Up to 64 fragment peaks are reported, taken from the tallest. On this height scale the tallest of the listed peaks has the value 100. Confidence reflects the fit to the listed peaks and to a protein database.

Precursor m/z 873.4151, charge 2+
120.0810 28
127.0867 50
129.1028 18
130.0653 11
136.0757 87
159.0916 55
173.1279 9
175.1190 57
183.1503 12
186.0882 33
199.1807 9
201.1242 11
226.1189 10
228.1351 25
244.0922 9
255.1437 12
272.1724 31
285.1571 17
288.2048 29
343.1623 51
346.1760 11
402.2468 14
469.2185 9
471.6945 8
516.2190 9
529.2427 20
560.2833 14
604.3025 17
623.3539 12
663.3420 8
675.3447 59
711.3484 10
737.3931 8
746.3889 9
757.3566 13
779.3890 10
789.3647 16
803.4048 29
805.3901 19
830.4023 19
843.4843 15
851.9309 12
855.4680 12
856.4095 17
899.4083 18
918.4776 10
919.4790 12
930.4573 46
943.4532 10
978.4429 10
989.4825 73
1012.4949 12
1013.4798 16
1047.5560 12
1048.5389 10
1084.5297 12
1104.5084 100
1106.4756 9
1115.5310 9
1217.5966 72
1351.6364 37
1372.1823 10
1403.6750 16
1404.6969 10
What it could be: {"VDQWLDWQASDLNR": "high, 99%"}
Explained intensity: 42%
Cleavages seen: 9 of 13
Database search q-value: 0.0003
Neutral mass: 1744.816 Da
Order not shown by the fragments: V1-Q3, S10-D11, L12-N13
Assignments:
y1 175.1190
y3 402.2468
y5 604.3025
y6 675.3447
y7 803.4048
y8 989.4825
y9 1104.5084
y10 1217.5966
y11 1403.6750
b3 343.1623
b4 529.2427
b6 757.3566
internal-LN 228.1351
internal-DQ 244.0922
imm. W 159.0916

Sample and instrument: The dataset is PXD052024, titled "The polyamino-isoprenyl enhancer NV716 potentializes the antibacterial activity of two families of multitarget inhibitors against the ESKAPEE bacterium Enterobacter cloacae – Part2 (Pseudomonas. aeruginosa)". Source species: Pseudomonas aeruginosa BWHPSA046. Sample details: strain: PAO1; material: total cell lysate; extract: streptavidin enrichment of desthiobiotin-clicked proteins. enzyme=trypsin. Tandem mass spectra were obtained on Q Exactive Plus. Fragment m/z values are singly charged equivalents where a charge could be assigned, and as recorded otherwise.